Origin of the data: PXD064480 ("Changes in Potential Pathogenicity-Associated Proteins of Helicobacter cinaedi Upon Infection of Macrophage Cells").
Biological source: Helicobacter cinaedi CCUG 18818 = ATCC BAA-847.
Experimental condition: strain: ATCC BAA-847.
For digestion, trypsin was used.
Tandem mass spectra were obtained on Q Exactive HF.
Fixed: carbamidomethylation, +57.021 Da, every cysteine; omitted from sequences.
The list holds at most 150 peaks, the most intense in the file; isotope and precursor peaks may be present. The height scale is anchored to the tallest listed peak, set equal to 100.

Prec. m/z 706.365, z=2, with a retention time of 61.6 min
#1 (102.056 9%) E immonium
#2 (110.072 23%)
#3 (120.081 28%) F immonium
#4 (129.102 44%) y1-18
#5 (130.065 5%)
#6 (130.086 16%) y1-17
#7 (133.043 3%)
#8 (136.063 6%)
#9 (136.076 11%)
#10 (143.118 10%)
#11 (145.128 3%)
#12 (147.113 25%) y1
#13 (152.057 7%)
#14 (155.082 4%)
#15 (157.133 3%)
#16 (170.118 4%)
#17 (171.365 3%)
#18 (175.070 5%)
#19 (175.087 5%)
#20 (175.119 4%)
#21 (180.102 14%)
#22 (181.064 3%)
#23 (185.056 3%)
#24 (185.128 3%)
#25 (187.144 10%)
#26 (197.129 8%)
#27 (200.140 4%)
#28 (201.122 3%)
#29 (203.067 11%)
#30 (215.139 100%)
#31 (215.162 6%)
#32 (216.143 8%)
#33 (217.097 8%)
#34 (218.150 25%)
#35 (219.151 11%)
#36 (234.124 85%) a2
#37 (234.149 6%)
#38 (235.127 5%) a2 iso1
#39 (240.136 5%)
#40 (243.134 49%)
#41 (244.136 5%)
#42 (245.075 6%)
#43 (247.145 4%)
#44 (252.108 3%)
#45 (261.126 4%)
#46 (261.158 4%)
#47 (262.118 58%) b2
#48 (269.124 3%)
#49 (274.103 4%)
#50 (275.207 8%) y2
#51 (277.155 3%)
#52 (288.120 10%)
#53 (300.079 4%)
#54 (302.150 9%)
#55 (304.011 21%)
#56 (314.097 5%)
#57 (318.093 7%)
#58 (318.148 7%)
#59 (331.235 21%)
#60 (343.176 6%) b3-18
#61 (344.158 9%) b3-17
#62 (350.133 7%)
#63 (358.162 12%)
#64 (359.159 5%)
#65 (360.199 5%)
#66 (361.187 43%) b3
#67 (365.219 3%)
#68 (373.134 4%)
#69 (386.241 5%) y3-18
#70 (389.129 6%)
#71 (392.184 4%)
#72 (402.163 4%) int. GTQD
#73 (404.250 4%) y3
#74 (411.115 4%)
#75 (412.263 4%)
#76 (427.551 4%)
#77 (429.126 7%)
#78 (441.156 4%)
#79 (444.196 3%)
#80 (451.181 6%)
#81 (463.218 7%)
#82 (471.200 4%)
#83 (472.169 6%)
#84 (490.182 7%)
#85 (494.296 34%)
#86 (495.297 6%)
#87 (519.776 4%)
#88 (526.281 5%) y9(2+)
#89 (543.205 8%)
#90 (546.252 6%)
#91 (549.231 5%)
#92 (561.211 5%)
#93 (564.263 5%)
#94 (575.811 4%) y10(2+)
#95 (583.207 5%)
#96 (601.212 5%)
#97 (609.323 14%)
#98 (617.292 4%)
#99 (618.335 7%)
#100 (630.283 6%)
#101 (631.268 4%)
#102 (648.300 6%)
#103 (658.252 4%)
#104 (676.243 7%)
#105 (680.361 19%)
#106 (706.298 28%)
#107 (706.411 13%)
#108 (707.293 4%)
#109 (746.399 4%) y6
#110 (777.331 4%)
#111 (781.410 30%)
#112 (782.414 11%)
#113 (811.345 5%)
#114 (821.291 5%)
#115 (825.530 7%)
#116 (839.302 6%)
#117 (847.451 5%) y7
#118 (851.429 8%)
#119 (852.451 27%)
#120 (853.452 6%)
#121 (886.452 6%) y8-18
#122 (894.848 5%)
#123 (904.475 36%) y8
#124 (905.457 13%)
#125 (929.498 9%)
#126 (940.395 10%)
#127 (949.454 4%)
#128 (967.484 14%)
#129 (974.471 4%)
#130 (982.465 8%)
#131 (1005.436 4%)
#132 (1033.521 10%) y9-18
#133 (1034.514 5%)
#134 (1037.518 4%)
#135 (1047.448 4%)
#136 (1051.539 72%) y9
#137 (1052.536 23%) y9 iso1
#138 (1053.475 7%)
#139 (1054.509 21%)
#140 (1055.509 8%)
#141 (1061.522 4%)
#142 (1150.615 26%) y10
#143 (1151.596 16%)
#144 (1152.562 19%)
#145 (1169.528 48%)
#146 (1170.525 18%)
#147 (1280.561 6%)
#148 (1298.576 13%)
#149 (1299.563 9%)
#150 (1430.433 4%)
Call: NFVFGTQDVEKK - 99%
Formula: C64H98N16O20
Share of listed intensity explained: 32%
From protein: Na(+)/H(+) antiporter NhaA (nhaA, A0AAI8QFT5)
Likely co-fragmented peptide: IEDSDATADYLAK (2+), giving 218.15 = y2, 243.13 = b2, 331.24 = y3, 358.16 = b3, 494.30 = y4, 609.32 = y5, 680.36 = y6, 781.41 = y7, 852.45 = y8, 1054.51 = y10, 1169.53 = y11, 1298.58 = y12